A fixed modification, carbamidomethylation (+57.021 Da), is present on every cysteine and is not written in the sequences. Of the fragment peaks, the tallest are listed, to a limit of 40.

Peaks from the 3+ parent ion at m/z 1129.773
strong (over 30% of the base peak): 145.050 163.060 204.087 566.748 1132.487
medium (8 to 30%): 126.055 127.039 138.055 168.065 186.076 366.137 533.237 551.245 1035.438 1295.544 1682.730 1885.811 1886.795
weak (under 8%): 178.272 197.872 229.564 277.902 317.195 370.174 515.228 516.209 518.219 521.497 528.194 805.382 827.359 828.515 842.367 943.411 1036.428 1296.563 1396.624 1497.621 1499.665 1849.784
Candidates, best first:
1) N[Glycan:HexNAc2Hex8]ATTYPPMCSQDAAR as its M+2 isotope [high]
Molecular formula: C132H213N23O75S2
Bond coverage: 7 of 14
Precursor neutral mass: 3386.297 Da (M+2 peak)
Labelled peaks:
HexNAc fragment oxonium 138.055
HexNAc-2H2O oxonium 168.065
HexNAc-H2O oxonium 186.076
HexNAc oxonium 204.087
y3 317.195
HexHexNAc oxonium 366.137
b4-H2O 370.174
y9^2 518.219
Hex2HexNAc oxonium 528.194
b5-H2O 533.237
b5 551.245
y10^2 566.748
Y1^2 943.411
y9 1035.438
b9 1036.428
y10 1132.487
y11 1295.544
y12 1396.624
y13 1497.621
Y0 1682.730
Y1 1885.811

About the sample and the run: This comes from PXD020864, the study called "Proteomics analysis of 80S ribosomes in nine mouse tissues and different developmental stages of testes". The specimen is from Mus musculus. Experimental condition: material: kidney; time: adult; extract: 80S ribosome (monosome) proteins. The peptides result from digestion with trypsin. The instrument was Orbitrap Fusion Lumos, and the fragmentation method was HCD.